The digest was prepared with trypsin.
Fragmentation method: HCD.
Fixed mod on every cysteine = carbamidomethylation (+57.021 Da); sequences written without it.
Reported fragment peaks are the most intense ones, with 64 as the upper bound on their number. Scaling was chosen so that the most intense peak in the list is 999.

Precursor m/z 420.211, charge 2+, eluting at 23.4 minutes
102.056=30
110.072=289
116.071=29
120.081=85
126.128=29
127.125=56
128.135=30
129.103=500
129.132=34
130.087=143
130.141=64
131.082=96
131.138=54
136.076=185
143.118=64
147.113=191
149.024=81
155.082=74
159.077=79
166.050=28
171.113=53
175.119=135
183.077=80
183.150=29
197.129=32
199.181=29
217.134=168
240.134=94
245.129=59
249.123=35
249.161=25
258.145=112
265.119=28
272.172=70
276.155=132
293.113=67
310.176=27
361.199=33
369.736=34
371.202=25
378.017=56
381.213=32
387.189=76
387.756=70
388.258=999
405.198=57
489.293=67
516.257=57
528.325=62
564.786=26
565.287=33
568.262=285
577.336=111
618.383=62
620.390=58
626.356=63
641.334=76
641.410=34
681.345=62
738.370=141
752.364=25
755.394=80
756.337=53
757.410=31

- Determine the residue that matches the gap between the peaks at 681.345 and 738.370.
  The two peaks differ by 57.025; this matches glycine (G), residue mass 57.021.

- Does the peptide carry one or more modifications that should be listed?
  Modifications to report: none.

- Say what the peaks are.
  147.11: y1; 276.16: y2; 405.20: y3; 568.26: y4; 681.35: y5; 738.37: y6; 159.08: b2; 129.10: y1-H2O; 130.09: y1-NH3; 258.15: y2-H2O; 387.19: y3-H2O; 131.08: a2; 102.06: imm. E; 136.08: imm. Y

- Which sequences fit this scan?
  TGIYEEK [99%]